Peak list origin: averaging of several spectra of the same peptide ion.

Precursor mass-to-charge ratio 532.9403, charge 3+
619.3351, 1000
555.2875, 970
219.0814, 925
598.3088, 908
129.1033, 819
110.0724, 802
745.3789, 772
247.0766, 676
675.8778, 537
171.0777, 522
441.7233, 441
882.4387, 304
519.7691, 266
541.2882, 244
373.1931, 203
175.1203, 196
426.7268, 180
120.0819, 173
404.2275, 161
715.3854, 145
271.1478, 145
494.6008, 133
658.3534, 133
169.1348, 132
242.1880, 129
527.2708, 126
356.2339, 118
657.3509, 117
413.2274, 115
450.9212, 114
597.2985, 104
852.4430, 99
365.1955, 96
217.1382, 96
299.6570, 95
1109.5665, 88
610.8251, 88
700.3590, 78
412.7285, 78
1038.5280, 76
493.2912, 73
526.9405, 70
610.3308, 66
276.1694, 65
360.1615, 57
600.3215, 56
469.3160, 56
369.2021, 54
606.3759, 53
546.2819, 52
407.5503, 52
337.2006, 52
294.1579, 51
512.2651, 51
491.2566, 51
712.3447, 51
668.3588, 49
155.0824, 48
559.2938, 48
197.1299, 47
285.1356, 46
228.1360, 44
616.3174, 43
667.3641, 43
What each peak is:
* 175.1203 = y1
* 276.1694 = y2
* 404.2275 = y3
* 541.2882 = y4
* 271.1478 = y4^2+
* 598.3088 = y5
* 299.6570 = y5^2+
* 745.3789 = y6
* 373.1931 = y6^2+
* 882.4387 = y7
* 441.7233 = y7^2+
* 491.2566 = y8^2+
* 1038.5280 = y9
* 519.7691 = y9^2+
* 1109.5665 = y10
* 555.2875 = y10^2+
* 619.3351 = y11^2+
* 413.2274 = y11^3+
* 675.8778 = y12^2+
* 450.9212 = y12^3+
* 494.6008 = y13^3+
* 247.0766 = b2
* 360.1615 = b3
* 559.2938 = b5
* 616.3174 = b6
* 715.3854 = b7
* 852.4430 = b8
* 426.7268 = b8^2+
* 597.2985 = b11^2+
* 546.2819 = y10-18^2+
* 610.3308 = y11-18^2+
* 610.8251 = y11-17^2+
* 667.3641 = y12-17^2+
* 219.0814 = a2
* 526.9405 = precursor-18^3+
* 527.2708 = precursor-17^3+
* 228.1360 = int(AGV)
* 242.1880 = int(LK)
* 285.1356 = int(HF)
* 294.1579 = int(GVH)
* 356.2339 = int(KAGV)
* 365.1955 = int(AGVH)
* 110.0724 = imm. H
* 120.0819 = imm. F
Likeliest peptide: DMLKAGVHFGHQTR
How sure: 0.99
PTMs: none
Formula: C69H109N23O19S
Matched intensity: 81%
Cleavages seen: 13 of 13
From protein: Small ribosomal subunit protein uS2 (rpsB, P0A7V0)
Location: 8-21
Residues whose order the peaks leave open: none

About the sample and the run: The sample was taken from Escherichia coli. Fragmented using HCD.